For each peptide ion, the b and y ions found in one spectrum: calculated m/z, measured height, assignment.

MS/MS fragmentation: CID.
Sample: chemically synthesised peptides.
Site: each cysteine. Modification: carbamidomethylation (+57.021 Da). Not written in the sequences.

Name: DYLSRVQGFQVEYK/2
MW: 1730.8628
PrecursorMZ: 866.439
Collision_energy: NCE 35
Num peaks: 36
279.098 13 b2
310.176 163 y2
392.182 16 b3
431.725 4 b7++
439.219 47 y3
460.235 2 b8++
479.214 8 b4
499.751 4 y8++
533.769 16 b9++
538.287 68 y4
549.285 4 y9++
597.799 44 b10++
627.336 6 y10++
635.315 87 b5
647.333 47 b11++
666.346 47 y5
670.852 21 y11++
711.854 14 b12++
727.394 68 y12++
734.383 94 b6
793.386 21 b13++
808.925 999 y13++
813.414 51 y6
862.442 1 b7
870.436 11 y7
919.463 57 b8
998.494 44 y8
1066.532 186 b9
1097.563 57 y9
1194.590 195 b10
1253.664 12 y10
1293.659 210 b11
1340.696 30 y11
1422.701 525 b12
1453.780 8 y12
1585.765 125 b13

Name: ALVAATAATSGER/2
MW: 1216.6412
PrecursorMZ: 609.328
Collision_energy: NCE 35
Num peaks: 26
175.119 17 y1
185.128 39 b2
284.197 138 b3
304.162 73 y2
346.172 4 y7++
355.234 129 b4
361.183 468 y3
426.271 260 b5
432.215 4 y9++
448.215 539 y4
467.733 22 y10++
517.267 262 y11++
527.319 256 b6
549.263 619 y5
598.356 217 b7
620.300 999 y6
669.393 342 b8
691.337 489 y7
770.441 349 b9
792.385 636 y8
857.473 157 b10
863.422 320 y9
914.494 29 b11
934.459 315 y10
1033.527 93 y11
1043.537 64 b12

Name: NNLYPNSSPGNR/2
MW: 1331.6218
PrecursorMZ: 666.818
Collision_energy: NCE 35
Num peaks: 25
229.093 71 b2
289.162 1 y2
309.154 1 y6++
342.177 326 b3
346.183 3 y3
414.702 18 y8++
443.236 125 y4
496.233 25 y9++
505.241 285 b4
530.268 41 y5
552.775 16 y10++
602.293 6 b5
609.797 7 y11++
617.300 21 y6
716.336 7 b6
731.343 12 y7
803.368 19 b7
828.396 999 y8
890.400 43 b8
987.453 1 b9
991.459 289 y9
1044.474 1 b10
1104.543 55 y10
1158.517 4 b11
1218.586 1 y11